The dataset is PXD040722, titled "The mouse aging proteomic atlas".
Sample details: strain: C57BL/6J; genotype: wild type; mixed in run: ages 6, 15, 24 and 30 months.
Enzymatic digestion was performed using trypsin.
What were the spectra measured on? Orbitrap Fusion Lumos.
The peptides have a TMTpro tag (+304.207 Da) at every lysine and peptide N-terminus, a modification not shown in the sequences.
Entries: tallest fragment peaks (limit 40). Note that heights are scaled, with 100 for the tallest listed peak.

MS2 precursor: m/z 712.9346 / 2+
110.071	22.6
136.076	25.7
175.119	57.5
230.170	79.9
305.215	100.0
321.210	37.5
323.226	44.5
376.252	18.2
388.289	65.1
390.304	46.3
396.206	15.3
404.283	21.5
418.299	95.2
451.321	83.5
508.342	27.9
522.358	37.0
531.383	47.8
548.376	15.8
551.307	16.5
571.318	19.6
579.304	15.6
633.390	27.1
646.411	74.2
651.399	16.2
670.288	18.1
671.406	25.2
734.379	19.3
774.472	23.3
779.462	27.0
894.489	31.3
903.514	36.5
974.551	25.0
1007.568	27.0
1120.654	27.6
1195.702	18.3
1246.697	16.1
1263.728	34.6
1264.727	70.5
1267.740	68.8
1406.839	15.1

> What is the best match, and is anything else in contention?
LLDQEAK (prob. 99%)

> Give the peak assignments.
y1 451.321 | y2 522.358 | y3 651.399 | y4 779.462 | y5 894.489 | y6 1007.568 | b1 418.299 | b2 531.383 | b3 646.411 | b4 774.472 | b5 903.514 | b6 974.551 | y3-H2O 633.390 | a1 390.304 | whole tag 305.215

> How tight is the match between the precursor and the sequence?
Compared with the calculated m/z (712.9339), the error amounts to +1.0 ppm.

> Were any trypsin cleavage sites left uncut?
It has none.